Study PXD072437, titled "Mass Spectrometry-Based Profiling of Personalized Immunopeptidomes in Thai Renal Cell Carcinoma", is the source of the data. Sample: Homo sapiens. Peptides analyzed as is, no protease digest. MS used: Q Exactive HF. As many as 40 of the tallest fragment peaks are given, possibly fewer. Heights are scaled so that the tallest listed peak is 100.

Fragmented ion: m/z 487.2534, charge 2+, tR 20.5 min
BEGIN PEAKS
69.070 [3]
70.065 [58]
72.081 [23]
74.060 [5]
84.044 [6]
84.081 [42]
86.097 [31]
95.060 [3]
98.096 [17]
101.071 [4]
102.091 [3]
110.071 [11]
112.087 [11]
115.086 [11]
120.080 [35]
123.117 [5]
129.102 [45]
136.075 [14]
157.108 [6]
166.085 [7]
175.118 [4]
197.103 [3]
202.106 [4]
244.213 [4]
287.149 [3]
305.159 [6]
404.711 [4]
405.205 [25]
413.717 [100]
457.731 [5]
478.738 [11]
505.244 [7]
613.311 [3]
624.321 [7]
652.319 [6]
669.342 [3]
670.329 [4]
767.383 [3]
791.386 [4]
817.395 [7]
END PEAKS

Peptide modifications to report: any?
No, there is none to report.

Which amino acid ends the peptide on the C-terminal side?
The residue is phenylalanine (F).

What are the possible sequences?
RGFGSFRF
Match confidence: near certain

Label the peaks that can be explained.
immonium F = 120.080 | immonium R-NH3 = 112.087 | prec-NH3^2+ = 478.738 | b5 = 505.244 | y7 = 817.395 | y1 = 166.085 | a6 = 624.321 | y2-NH3 = 305.159 | b6 = 652.319 | b7-NH3 = 791.386 | b7^2+ = 404.711 | y5 = 613.311 | b2-NH3 = 197.103

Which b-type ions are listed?
b5, b6 and b7.

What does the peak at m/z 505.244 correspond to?
m/z 505.244 = b5; the first 5 residues (RGFGS), charge 1+.

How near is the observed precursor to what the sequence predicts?
From the calculated m/z, 487.2538, an error of -0.8 ppm follows.